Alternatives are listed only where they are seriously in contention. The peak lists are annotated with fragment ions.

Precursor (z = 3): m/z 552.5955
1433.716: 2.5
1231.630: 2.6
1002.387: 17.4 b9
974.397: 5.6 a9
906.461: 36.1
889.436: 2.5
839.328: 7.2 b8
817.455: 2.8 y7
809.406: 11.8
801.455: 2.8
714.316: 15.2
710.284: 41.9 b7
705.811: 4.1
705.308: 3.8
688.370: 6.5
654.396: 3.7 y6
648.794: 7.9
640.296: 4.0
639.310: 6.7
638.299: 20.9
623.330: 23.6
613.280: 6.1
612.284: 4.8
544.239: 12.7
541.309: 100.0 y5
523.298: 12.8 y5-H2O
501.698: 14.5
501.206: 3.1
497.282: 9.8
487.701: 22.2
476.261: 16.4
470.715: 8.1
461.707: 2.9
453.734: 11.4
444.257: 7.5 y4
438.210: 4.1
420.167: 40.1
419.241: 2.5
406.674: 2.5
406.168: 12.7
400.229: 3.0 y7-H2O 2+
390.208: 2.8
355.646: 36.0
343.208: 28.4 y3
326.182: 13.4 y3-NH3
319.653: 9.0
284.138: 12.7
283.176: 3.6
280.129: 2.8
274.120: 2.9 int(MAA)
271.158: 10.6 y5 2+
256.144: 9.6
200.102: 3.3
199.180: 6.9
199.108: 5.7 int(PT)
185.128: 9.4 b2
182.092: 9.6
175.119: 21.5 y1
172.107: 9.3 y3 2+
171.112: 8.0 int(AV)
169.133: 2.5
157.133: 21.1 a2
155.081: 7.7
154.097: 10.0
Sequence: ALMAAVDEYIPTPAR plus a calcium ion in place of two protons (+37.947 Da), site not determined
Reliability: fairly high
Alternative assignments: none
Species: Ruegeria pomeroyi

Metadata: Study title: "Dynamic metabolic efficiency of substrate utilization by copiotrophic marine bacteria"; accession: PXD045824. The study covers Alteromonas macleodii and Ruegeria pomeroyi DSS-3. The sample: strain: DSS-3; material: cells; medium: acetate. The peptides result from digestion with trypsin. Source instrument: Orbitrap Fusion.